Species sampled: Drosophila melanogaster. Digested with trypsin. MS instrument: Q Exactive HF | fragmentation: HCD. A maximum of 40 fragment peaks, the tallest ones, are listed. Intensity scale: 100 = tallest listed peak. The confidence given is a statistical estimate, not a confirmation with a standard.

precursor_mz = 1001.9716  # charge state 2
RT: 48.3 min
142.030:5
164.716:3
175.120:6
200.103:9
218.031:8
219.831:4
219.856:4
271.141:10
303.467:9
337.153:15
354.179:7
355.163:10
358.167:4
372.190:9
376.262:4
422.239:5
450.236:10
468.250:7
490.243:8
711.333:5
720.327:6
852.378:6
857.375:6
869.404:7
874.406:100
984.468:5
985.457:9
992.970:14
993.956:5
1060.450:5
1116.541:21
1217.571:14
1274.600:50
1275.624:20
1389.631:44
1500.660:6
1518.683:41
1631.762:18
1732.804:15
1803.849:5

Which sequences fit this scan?
QAATLEN[+0.9840]GTIEPGTEWER
Est. probability: 0.99

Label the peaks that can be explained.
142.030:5 [unknown]
164.716:3 [unknown]
175.120:6 [y1]
200.103:9 [b2]
218.031:8 [unknown]
219.831:4 [unknown]
219.856:4 [unknown]
271.141:10 [b3]
303.467:9 [unknown]
337.153:15 [unknown]
354.179:7 [b4-18]
355.163:10 [b4-17]
358.167:4 [unknown]
372.190:9 [b4]
376.262:4 [unknown]
422.239:5 [unknown]
450.236:10 [unknown]
468.250:7 [b5-17]
490.243:8 [y3]
711.333:5 [b7-18]
720.327:6 [y5]
852.378:6 [unknown]
857.375:6 [y7-17]
869.404:7 [b9-18]
874.406:100 [y7]
984.468:5 [unknown]
985.457:9 [unknown]
992.970:14 [precursor-18^2]
993.956:5 [unknown]
1060.450:5 [unknown]
1116.541:21 [y9]
1217.571:14 [y10]
1274.600:50 [y11]
1275.624:20 [unknown]
1389.631:44 [y12]
1500.660:6 [y13-18]
1518.683:41 [y13]
1631.762:18 [y14]
1732.804:15 [y15]
1803.849:5 [y16]

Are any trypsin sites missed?
None were missed.

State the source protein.
Clathrin light chain (Clc, Q9VWA1), residues 163 to 180.

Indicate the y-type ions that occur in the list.
y1, y3, y5, y7, y9, y10, y11, y12, y13, y14, y15 and y16.

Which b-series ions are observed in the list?
b2, b3 and b4.